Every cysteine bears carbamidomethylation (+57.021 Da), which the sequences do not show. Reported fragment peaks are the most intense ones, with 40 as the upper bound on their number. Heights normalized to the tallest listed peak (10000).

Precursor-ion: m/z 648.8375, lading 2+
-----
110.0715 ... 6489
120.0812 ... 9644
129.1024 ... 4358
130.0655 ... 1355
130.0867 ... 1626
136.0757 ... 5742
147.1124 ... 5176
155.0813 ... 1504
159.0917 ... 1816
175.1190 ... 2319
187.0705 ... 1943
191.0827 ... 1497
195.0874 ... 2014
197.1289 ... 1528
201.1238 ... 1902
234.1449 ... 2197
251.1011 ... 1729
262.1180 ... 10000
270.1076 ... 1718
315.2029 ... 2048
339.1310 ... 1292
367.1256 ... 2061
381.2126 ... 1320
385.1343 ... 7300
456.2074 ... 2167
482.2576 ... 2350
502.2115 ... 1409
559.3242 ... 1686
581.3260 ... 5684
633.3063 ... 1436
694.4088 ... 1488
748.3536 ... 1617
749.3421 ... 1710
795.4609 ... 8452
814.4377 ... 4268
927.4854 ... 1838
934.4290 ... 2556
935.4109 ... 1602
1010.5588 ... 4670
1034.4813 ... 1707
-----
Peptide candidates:
1. EGTDVTIVTFSK (confidence 0.99)
Mods: none
Chemical formula: C57H93N13O21
Mass error: -0.3 ppm
Intensity explained: 46%
Bonds covered: 8 of 11
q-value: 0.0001
From protein: Pyruvate dehydrogenase E1 component subunit beta (PDHB1, B8LC08)
Observed mass: 1295.660 Da
Stretches of unproven order: E1-G2, T3-V5
Annotated peaks: 147.11: y(1) | 234.14: y(2) | 381.21: y(3) | 482.26: y(4) | 581.33: y(5) | 694.41: y(6) | 795.46: y(7) | 187.07: b(2) | 502.21: b(5) | 129.10: y(1)-H2O | 130.09: y(1)-NH3 | 270.11: b(3)-H2O | 385.13: b(4)-H2O | 201.12: int. VT | 120.08: Imm-F

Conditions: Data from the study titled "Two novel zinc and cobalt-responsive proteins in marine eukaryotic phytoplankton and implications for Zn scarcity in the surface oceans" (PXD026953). Recorded for this sample: organism: Thalassiosira pseudonana; strain: CCMP1335; material: whole cells; treatment: zinc added (no cobalt); time: log phase; medium: EDTA-buffered trace metal seawater medium. The protease used was trypsin. Recorded on Q Exactive.